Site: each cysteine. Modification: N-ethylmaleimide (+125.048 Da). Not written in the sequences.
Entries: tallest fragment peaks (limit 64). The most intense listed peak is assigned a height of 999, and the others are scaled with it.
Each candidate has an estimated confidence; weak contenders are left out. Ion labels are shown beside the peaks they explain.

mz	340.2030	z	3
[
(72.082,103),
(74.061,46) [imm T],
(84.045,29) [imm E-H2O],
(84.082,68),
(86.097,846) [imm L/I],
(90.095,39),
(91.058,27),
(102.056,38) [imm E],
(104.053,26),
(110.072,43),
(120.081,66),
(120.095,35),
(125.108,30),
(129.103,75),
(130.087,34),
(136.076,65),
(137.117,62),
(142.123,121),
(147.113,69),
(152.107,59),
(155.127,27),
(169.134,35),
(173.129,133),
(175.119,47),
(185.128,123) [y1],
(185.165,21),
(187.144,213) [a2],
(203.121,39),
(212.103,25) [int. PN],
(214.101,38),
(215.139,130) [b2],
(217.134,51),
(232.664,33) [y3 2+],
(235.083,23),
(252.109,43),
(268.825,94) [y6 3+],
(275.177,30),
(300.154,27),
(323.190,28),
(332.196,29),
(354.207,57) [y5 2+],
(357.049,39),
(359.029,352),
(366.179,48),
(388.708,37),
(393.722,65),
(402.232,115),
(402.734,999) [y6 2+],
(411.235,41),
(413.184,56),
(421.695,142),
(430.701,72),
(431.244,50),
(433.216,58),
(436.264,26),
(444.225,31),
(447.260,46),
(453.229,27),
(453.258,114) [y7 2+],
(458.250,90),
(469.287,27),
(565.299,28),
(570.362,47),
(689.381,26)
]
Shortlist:
- LTPNELR(+10)R(+10) | 0.95
Mods: a heavy SILAC label on R7 and a heavy SILAC label on R8
Calculated monoisotopic mass: 1017.5834 Da
Mass error: +3.7 ppm
Intensity explained: 49%
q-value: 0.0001
Neutral mass: 1017.587 Da

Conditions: The sample material stems from Drosophila melanogaster. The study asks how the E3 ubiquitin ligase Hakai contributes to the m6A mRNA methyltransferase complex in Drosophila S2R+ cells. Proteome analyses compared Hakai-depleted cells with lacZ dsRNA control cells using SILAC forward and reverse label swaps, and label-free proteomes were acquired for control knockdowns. The sample: strain: S2R+; material: cells; silac mix: Hakai knockdown (heavy) vs lacZ control knockdown (light), forward. The protease here was trypsin. These are HCD spectra acquired on Q Exactive Plus.